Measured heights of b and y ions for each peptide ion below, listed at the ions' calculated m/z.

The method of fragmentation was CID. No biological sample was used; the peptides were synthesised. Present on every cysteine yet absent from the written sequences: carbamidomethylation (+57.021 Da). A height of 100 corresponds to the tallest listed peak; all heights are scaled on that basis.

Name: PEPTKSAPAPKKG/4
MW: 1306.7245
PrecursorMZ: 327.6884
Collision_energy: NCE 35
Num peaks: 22
199.795 21 y6^3
204.134 6 y2
227.103 27 b2
252.485 2 y8^3
277.153 2 b5^2
299.190 56 y6^2
332.229 5 y3
334.708 7 y7^2
356.187 54 b7^2
361.217 100 y11^3
368.873 3 b11^3
378.224 35 y8^2
404.714 22 b8^2
411.571 1 b12^3
425.203 7 b4
429.282 38 y4
440.232 6 b9^2
442.272 9 y9^2
492.795 3 y10^2
500.319 5 y5
553.298 2 b5
597.372 13 y6

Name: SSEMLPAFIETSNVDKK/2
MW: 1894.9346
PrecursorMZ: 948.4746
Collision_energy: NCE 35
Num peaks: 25
275.208 1 y2
304.114 3 b3
390.235 2 y3
435.154 6 b4
548.238 7 b5
603.346 3 y5
674.859 22 y12^2
690.378 4 y6
716.328 1 b7
731.401 10 y13^2
791.426 8 y7
796.921 8 y14^2
861.443 4 y15^2
863.397 6 b8
904.959 2 y16^2
920.468 15 y8
976.481 3 b9
1033.552 11 y9
1105.523 2 b10
1180.621 7 y10
1251.658 4 y11
1348.711 100 y12
1461.795 5 y13
1506.714 2 b14
1621.741 6 b15

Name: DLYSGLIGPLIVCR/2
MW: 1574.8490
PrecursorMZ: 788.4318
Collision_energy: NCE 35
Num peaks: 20
335.150 3 y2
392.182 1 b3
434.218 12 y3
479.214 1 b4
536.235 1 b5
547.302 4 y4
649.319 21 b6
674.376 3 y12^2
757.439 34 y6
762.403 52 b7
814.460 100 y7
819.425 19 b8
927.544 30 y8
1029.562 3 b10
1040.629 3 y9
1097.650 4 y10
1142.646 10 b11
1184.682 4 y11
1241.714 4 b12
1401.745 1 b13

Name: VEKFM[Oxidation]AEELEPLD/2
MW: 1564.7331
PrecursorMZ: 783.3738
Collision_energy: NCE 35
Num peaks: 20
247.129 2 y2
344.182 45 y3
473.224 7 y4
504.282 2 b4
586.308 2 y5
651.317 10 b5
660.313 8 b11^2
669.318 2 y11^2
715.351 10 y6
716.855 25 b12^2
722.354 6 b6
844.393 3 y7
851.397 15 b7
915.431 7 y8
980.439 7 b8
1062.466 2 y9
1093.523 16 b9
1209.534 4 y10
1222.566 100 b10
1337.629 2 y11

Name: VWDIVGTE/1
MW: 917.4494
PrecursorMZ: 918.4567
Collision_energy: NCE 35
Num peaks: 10
286.155 5 b2
401.182 38 b3
405.198 9 y4
514.266 46 b4
518.282 9 y5
613.334 100 b5
633.309 8 y6
670.356 26 b6
771.404 78 b7
819.388 1 y7

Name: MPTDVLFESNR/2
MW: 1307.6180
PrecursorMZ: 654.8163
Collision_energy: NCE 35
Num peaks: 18
229.101 4 b2
289.162 4 y2
330.148 6 b3
376.194 39 y3
383.198 1 y6^2
445.175 16 b4
505.237 34 y4
540.770 4 y9^2
544.244 27 b5
589.296 87 y10^2
765.389 100 y6
804.396 7 b7
864.457 27 y7
933.439 8 b8
979.484 24 y8
1020.471 1 b9
1080.532 30 y9
1177.585 17 y10

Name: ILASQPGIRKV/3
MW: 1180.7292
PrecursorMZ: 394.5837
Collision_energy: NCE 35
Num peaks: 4
227.175 10 b2
442.769 2 y8^2
478.288 100 y9^2
534.830 16 y10^2

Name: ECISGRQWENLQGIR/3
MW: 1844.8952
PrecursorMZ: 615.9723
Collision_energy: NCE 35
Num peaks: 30
175.119 2 y1
288.203 2 y2
290.081 5 b2
293.687 4 y5^2
345.224 20 y3
350.709 3 y6^2
403.165 2 b3
415.230 2 y7^2
416.193 2 b7^2
473.283 40 y4
490.197 2 b4
508.270 7 y8^2
509.232 3 b8^2
572.299 4 y9^2
573.753 7 b9^2
586.367 11 y5
630.775 2 b10^2
650.349 4 y10^2
678.860 78 y11^2
687.317 7 b11^2
700.410 30 y6
722.376 100 y12^2
751.346 3 b12^2
778.918 51 y13^2
779.857 6 b13^2
829.453 13 y7
831.378 2 b7
836.399 2 b14^2
858.934 6 y14^2
1015.532 3 y8

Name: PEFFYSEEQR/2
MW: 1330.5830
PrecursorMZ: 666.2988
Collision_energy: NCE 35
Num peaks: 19
227.103 26 b2
303.178 8 y2
374.171 31 b3
406.183 2 y6^2
432.220 10 y3
521.239 20 b4
553.251 4 y8^2
561.263 15 y4
617.772 2 y9^2
648.295 86 y5
684.303 19 b5
771.335 6 b6
811.358 86 y6
900.377 4 b7
958.427 63 y7
1029.420 6 b8
1105.495 100 y8
1157.479 4 b9
1234.537 8 y9

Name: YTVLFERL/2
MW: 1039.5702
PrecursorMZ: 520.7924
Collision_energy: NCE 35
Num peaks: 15
265.118 32 b2
288.203 7 y2
364.187 15 b3
388.737 27 y6^2
417.246 31 y3
439.261 1 y7^2
455.245 28 b7^2
477.271 29 b4
564.314 100 y4
624.339 7 b5
677.398 85 y5
753.382 2 b6
776.466 87 y6
877.514 7 y7
909.483 7 b7

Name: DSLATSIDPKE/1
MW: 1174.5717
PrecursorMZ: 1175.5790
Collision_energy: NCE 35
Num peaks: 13
373.208 100 y3
387.187 7 b4
488.235 55 y4
575.267 15 b6
601.319 15 y5
688.351 44 y6
789.399 25 y7
803.378 75 b8
860.436 20 y8
900.431 2 b9
973.520 10 y9
1028.526 10 b10
1060.552 92 y10

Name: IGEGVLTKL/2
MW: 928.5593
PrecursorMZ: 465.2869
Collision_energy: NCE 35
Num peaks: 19
132.102 1 y1
171.113 14 b2
260.197 23 y2
300.155 17 b3
315.713 1 y6^2
357.177 6 b4
361.245 25 y3
380.234 6 y7^2
399.740 26 b8^2
408.745 8 y8^2
456.245 100 b5
474.329 48 y4
569.329 18 b6
573.397 9 y5
630.419 33 y6
670.377 19 b7
759.461 23 y7
798.472 40 b8
816.483 23 y8

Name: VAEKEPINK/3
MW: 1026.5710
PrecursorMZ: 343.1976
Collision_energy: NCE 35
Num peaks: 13
171.113 10 b2
236.150 7 y4^2
261.156 3 y2
279.150 5 b5^2
300.155 1 b3
327.676 2 b6^2
364.719 4 y6^2
428.250 2 b4
429.240 39 y7^2
464.759 100 y8^2
471.293 7 y4
557.293 1 b5
600.335 2 y5